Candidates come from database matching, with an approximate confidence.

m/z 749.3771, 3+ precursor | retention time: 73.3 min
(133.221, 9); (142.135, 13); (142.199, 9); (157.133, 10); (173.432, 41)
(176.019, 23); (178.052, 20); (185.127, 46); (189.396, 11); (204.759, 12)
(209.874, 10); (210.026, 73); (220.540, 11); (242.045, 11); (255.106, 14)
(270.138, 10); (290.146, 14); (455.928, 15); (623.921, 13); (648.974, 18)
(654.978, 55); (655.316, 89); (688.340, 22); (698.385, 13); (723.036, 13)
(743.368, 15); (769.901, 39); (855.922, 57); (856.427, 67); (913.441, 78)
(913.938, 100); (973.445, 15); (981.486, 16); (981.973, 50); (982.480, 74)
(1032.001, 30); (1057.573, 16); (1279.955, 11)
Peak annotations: a2 (157.133), b2 (185.127), y17³⁺ (654.978), y17³⁺ isotope (655.316), precursor-H2O³⁺ (743.368), y13²⁺ (769.901), y15²⁺ (855.922), y15²⁺ isotope (856.427), y16²⁺ (913.441), y16²⁺ isotope (913.938), y17-NH3²⁺ (973.445), y17²⁺ (981.973), y17²⁺ isotope (982.480)
Peptide: ALVHDGDTVSVHR[Label:13C(6)15N(4)]PGFYAER[Label:13C(6)15N(4)]
Match confidence: 0.90
Chemical formula: C86[13C]12H148N22[15N]8O30; Monoisotopic mass: 2245.1143 Da; Matched intensity: 61%; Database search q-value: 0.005; Protein: Phosphatidylinositol 4-phosphate 5-kinase type-1 alpha (PIP5K1A, Q99755); Location: 421-440; Organism: Homo sapiens

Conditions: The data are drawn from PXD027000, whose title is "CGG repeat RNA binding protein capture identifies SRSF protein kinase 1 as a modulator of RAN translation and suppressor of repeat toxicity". Derived from Homo sapiens. Sample conditions: strain: HEK293T; material: cells; extract: FLAG pull-down of PP7-tagged RNA. enzyme=trypsin. Setup: Orbitrap Fusion, HCD.